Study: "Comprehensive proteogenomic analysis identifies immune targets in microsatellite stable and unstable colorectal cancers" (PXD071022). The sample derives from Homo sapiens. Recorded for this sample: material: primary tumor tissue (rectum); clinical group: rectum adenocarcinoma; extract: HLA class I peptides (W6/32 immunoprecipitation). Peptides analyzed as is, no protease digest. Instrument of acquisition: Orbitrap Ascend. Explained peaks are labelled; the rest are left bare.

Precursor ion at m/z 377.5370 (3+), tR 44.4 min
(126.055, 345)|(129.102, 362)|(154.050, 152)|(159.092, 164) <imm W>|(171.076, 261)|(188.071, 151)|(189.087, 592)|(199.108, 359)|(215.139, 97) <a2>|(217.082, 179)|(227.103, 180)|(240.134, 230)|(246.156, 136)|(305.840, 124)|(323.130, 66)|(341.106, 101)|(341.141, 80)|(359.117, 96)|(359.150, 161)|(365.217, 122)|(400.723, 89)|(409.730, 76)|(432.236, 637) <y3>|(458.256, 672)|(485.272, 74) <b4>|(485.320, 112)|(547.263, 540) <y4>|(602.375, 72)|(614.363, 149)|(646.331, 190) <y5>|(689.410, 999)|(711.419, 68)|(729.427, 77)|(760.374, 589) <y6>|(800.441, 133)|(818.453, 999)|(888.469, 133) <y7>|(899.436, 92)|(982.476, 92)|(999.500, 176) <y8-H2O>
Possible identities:
1. LEKNVDARW [99%]
Modifications: none
Chemical formula: C50H79N15O15
Theoretical neutral mass: 1129.5880 Da
Share of listed intensity explained: 26%
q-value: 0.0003
Protein: STE20-like serine/threonine-protein kinase (SLK, Q9H2G2)
Position in protein: 273-281
Organism: Homo sapiens
Neutral mass: 1129.589 Da